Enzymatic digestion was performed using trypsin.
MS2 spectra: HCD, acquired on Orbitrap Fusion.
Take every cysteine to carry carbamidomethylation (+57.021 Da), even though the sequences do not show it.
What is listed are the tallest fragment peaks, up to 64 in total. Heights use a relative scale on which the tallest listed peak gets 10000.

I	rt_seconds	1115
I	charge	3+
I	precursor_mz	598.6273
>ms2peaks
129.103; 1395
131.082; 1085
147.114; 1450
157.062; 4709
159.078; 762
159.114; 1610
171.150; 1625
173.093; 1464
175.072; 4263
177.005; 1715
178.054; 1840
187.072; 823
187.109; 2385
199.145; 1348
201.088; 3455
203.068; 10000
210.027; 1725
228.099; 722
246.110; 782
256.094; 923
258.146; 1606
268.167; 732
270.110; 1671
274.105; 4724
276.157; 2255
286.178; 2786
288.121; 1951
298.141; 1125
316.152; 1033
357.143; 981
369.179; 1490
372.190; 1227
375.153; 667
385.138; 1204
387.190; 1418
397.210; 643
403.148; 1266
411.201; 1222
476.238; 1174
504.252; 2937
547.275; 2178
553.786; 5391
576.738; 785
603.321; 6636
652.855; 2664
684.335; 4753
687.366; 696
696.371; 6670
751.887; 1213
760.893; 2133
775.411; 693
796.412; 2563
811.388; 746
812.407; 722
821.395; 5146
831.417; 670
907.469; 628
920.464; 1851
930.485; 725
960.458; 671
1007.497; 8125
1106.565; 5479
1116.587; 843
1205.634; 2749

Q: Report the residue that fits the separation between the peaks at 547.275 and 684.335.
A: Gap 137.060: histidine (H), residue mass 137.059.

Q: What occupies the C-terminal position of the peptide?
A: Lysine, written K.

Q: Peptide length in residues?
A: 17 residues in total.

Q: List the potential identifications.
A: SDAESVVVSVHHAAEEK
Estimated confidence: 99%
Other contenders: -

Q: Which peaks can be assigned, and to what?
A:
b2: 203.07
y9: 1007.50
y13++: 696.37
y11++: 603.32
y10: 1106.57
y10++: 553.79
y7: 821.40
y6: 684.34
b3: 274.11
a2: 175.07
internal AE: 201.09
y9++: 504.25
internal SVV: 286.18
y11: 1205.63
y12++: 652.86
y15++: 796.41
internal SV: 187.11
y2: 276.16
y5: 547.28
y14++: 760.89
internal AES: 288.12
y8: 920.46
internal AES-H2O: 270.11
internal VV-CO: 171.15
internal SV-CO: 159.11
y2-H2O: 258.15
internal AE-CO: 173.09
y1: 147.11
y3-H2O: 387.19
y1-H2O: 129.10
internal VV: 199.15
b4: 403.15
y7++: 411.20
y14-H2O++: 751.89
b4-H2O: 385.14
y4: 476.24
internal ESV-H2O: 298.14
internal ESV: 316.15
b3-H2O: 256.09
internal DA: 187.07
a3: 246.11
internal DA-CO: 159.08
internal SVV-H2O: 268.17
y13-H2O++: 687.37
a4: 375.15

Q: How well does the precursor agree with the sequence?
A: The calculated value is m/z 598.6270, and the resulting error is +0.5 ppm.

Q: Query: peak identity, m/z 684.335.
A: That peak, m/z 684.335, is y6: the last 6 residues (HAAEEK), charge 1+.

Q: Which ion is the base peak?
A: m/z: 203.068 | Ion: b2 | Description: the first 2 residues (SD), charge 1+